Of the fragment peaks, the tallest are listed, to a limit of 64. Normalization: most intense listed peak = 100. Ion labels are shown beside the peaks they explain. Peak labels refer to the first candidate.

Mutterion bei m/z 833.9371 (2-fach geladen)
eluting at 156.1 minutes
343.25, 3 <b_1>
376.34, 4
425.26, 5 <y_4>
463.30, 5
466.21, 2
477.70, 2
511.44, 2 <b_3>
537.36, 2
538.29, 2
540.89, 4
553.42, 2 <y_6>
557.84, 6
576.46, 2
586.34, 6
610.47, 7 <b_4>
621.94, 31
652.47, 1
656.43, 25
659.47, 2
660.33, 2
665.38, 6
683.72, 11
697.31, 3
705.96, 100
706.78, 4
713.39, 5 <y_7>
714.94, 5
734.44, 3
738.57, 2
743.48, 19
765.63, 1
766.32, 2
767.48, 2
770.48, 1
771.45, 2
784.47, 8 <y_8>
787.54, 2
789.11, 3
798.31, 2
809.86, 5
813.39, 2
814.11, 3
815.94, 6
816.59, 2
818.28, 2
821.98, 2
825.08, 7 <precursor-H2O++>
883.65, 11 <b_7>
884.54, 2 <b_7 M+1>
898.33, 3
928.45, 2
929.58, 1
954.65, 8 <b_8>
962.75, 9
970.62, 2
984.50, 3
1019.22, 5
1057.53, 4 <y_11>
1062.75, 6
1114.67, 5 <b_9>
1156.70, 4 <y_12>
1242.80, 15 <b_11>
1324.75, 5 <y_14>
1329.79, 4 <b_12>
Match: (tmt)-LPAVSSVAC(cam)GASVGY
Confidence in the match: very high, 99%
Could also be: none
Modified residues: a TMT 6/10/11-plex tag on the N-terminus and carbamidomethylation on C9
Monoisotopic mass: 1665.8599 Da
Matched intensity: 24%
Bonds covered: 8 of 14
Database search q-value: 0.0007
Protein: Regulator of chromosome condensation (RCC1, P18754)
Location: 344-358
Organism: Homo sapiens
Measured neutral mass: 1665.860 Da
Stretches of unproven order: P2-A3, S5-V7, G10-A11, V13-Y15

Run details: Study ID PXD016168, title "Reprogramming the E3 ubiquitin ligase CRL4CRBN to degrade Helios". Sample: Homo sapiens. The sample: run type: fraction series; strain: Jurkat; material: cells; health: T-cell acute lymphoblastic leukemia cell line; time: 4 hours; tmt channels: vehicle (DMSO) x3, ALV1 1 µM, ALV2 1 µM; fraction: 18. Digestion of the proteins employed trypsin. Run on Orbitrap Fusion Lumos, fragmented with CID. MS2 resolution: low (0.5 m/z tolerance).